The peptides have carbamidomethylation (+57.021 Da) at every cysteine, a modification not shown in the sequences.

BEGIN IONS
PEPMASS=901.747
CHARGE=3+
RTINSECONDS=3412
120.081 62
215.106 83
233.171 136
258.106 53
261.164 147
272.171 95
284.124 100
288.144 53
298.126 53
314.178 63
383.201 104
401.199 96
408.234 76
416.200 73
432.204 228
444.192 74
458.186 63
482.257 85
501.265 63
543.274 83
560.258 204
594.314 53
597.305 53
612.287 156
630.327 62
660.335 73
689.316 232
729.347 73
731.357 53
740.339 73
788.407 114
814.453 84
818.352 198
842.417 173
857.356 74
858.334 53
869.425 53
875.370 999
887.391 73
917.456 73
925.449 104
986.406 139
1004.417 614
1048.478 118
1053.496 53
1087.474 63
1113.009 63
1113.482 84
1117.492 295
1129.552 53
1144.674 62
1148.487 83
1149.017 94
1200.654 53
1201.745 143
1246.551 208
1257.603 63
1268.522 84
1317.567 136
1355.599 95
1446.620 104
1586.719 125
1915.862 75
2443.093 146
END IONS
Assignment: VDVSVDGGLTWQEAELEGEEQCPR
Conf.: firm
Modifications: only the fixed ones; Molecular formula: C113H175N31O44S; Calculated mass: 2702.2130 Da; Explained intensity: 63%; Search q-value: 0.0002; Neutral mass: 2702.219 Da
Marked peaks: 272.171 = y2, 432.204 = y3, 560.258 = y4, 689.316 = y5, 818.352 = y6, 875.370 = y7, 1004.417 = y8, 1117.492 = y9, 1246.551 = y10, 1317.567 = y11, 1446.620 = y12, 215.106 = b2, 314.178 = b3, 401.199 = b4, 729.347 = b8, 842.417 = b9, 1129.552 = b11, 1257.603 = b12, 1586.719 = b15, 857.356 = y7-H2O, 858.334 = y7-NH3, 986.406 = y8-H2O, 383.201 = b4-H2O, 482.257 = b5-H2O, 597.305 = b6-H2O, 925.449 = b10-H2O, 258.106 = QE internal, 416.200 = TWQ internal, 444.192 = WQE internal, 458.186 = QEAE internal

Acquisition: Proteins were subjected to digestion with trypsin.